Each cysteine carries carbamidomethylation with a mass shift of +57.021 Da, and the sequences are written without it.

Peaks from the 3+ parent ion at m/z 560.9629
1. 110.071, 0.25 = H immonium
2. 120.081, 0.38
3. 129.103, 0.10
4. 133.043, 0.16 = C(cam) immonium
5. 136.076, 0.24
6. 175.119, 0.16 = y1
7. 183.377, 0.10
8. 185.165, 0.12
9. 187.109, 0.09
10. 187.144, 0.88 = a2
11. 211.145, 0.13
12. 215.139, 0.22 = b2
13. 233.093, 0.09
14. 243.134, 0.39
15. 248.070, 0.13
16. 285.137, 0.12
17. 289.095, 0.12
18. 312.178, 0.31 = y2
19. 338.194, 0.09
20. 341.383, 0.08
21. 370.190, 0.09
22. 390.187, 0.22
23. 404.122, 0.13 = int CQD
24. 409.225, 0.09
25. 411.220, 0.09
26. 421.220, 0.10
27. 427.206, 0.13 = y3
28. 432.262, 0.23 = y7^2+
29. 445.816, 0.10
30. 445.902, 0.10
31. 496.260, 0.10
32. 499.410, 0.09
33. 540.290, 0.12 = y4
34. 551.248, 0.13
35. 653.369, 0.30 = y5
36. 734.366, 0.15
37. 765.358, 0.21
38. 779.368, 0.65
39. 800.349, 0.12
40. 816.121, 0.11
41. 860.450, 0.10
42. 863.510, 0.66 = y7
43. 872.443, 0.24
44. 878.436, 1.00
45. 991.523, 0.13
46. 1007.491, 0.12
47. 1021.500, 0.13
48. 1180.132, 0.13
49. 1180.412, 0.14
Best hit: TICQDSLPLLLDHR, 0.99
Calculated mass: 1679.8665 Da | Error: +0.2 ppm | Share of listed intensity explained: 35% | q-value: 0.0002 | Source protein: Hydroperoxide isomerase ALOXE3 (ALOXE3, Q9BYJ1) | Taxon: Homo sapiens | Observed mass: 1679.867 Da | Order not shown by the fragments: T1-I2, C3-L7, P8-L9

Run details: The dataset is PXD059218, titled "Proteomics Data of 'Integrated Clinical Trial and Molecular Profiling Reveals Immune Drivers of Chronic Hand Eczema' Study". The origin of the sample is Homo sapiens. The protease used was trypsin. The instrument was Orbitrap Exploris 480, and the fragmentation method was HCD.